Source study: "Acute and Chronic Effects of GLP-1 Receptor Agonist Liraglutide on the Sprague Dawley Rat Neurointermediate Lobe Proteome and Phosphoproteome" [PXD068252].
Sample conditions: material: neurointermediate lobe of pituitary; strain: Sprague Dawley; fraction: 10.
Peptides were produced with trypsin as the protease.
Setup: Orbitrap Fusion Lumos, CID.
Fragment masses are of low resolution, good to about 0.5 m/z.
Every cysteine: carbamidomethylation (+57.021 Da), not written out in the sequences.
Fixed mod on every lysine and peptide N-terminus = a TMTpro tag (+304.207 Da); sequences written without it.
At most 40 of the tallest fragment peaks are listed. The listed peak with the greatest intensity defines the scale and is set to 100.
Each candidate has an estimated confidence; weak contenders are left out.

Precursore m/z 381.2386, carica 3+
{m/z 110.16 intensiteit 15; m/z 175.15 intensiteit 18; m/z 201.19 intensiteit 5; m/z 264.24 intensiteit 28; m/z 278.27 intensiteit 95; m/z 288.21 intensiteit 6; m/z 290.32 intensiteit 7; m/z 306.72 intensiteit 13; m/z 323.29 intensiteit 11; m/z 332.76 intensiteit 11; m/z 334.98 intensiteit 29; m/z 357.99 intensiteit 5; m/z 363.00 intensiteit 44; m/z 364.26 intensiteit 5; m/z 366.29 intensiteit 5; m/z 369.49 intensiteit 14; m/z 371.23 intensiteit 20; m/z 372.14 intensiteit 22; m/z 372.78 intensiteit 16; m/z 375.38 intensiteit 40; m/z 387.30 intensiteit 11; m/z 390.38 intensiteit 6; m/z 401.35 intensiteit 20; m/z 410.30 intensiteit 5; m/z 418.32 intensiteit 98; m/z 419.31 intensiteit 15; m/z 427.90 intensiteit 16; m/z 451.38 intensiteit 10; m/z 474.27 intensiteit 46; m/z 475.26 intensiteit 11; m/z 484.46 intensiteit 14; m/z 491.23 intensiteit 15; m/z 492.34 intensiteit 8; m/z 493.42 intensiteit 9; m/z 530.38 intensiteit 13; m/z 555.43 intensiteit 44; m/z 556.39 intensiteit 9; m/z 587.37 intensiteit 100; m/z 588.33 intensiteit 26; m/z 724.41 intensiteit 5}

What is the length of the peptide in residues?
7 residues in total.

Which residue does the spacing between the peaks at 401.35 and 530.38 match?
The gap comes to 129.03. The residue that fits is glutamate (E), residue mass 129.04.

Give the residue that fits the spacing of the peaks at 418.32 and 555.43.
That is a gap of 137.11, so it matches histidine (H) (residue mass 137.06).

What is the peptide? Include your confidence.
LHGEIIR (confidence 90%); else LHGELLR (confidence 5%)

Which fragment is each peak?
110.16 imm. H | 175.15 y1 | 201.19 y3(2+) | 278.27 b2(2+) | 288.21 y2 | 306.72 b3(2+) | 363.00 y6(2+) | 371.23 b4(2+) | 375.38 precursor-18(3+) | 390.38 a1 | 401.35 y3 | 418.32 b1 | 419.31 b1 13C | 427.90 b5(2+) | 484.46 b6(2+) | 530.38 y4 | 555.43 b2 | 556.39 b2 13C | 587.37 y5 | 588.33 y5 13C | 724.41 y6

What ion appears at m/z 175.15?
For m/z 175.15, the assignment is y1: the last residue (R), charge 1+.

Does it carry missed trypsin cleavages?
No missed cleavages.

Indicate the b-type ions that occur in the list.
b1, b2, b3, b4, b5 and b6.

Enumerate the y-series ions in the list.
y1, y2, y3, y4, y5 and y6.